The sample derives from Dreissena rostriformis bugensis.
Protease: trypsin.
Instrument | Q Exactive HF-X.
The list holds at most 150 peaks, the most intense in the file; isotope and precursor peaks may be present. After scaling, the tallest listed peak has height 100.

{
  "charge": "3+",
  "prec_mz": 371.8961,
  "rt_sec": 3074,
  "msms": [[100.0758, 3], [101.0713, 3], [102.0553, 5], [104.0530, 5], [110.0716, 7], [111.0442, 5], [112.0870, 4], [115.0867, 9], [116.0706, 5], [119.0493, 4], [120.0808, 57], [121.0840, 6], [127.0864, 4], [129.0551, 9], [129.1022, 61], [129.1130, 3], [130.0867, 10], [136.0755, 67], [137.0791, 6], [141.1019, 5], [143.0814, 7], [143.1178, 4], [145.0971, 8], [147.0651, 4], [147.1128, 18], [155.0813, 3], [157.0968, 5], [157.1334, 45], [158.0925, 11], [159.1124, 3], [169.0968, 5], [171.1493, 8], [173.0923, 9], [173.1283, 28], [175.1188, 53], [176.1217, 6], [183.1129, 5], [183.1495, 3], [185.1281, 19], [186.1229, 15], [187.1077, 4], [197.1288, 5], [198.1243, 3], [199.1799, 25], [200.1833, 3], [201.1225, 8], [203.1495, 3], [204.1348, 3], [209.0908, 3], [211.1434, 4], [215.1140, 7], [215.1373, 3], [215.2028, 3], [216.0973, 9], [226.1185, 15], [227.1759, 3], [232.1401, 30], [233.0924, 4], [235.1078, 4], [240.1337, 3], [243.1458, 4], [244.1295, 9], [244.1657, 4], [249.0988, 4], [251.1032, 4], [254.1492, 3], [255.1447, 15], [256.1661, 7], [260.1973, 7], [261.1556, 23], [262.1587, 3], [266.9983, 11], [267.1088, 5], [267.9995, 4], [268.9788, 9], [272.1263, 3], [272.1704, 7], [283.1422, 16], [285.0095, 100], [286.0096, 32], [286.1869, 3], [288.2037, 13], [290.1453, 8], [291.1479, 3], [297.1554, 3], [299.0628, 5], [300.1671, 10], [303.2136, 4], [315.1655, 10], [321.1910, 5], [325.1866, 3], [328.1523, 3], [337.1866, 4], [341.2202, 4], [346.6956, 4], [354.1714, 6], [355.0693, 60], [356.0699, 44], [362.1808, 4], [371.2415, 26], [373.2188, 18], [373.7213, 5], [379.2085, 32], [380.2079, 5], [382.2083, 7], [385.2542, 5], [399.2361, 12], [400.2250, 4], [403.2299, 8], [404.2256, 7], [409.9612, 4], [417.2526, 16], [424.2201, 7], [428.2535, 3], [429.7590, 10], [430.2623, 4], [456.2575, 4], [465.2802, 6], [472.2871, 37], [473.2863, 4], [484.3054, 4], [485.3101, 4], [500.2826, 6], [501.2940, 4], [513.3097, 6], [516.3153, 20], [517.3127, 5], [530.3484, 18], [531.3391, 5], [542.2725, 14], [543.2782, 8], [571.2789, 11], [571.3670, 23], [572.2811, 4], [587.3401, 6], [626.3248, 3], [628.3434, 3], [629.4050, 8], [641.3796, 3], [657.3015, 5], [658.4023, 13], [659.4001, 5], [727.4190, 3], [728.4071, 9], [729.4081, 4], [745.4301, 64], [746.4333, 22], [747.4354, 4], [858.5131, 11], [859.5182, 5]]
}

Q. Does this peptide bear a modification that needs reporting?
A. No.

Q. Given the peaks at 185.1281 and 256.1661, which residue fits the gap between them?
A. The residue matching the gap of 71.0380 is alanine (A), residue mass 71.0371.

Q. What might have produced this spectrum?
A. LAALSQLNKR [high, 99%]

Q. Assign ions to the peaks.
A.
- immonium Q, 101.07
- immonium R-17, 112.09
- immonium R, 129.11
- a2, 157.13
- y1-17, 158.09
- y1, 175.12
- y1 13C, 176.12
- b2, 185.13
- b3, 256.17
- y2-17, 286.19
- y2, 303.21
- y5-17^2+, 321.19
- y3-17, 400.23
- y3, 417.25
- y7^2+, 429.76
- y7^2+ 13C, 430.26
- y8^2+, 465.28
- y4-17, 513.31
- y5-17, 641.38
- y5, 658.40
- y5 13C, 659.40
- y6-18, 727.42
- y6-17, 728.41
- y6-17 13C, 729.41
- y6, 745.43
- y6 13C, 746.43
- y6 13C2, 747.44
- y7, 858.51
- y7 13C, 859.52

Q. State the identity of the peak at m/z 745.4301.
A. That's y6 at m/z 745.4301, in other words the last 6 residues (SQLNKR), charge 1+.

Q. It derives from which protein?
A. Lambda-crystallin (DPMN_103204, A0A9D4JZZ4, Dreissena polymorpha), residues 282 to 291.

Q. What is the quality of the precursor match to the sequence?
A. Calculated m/z 371.8961 implies an error of -0.1 ppm.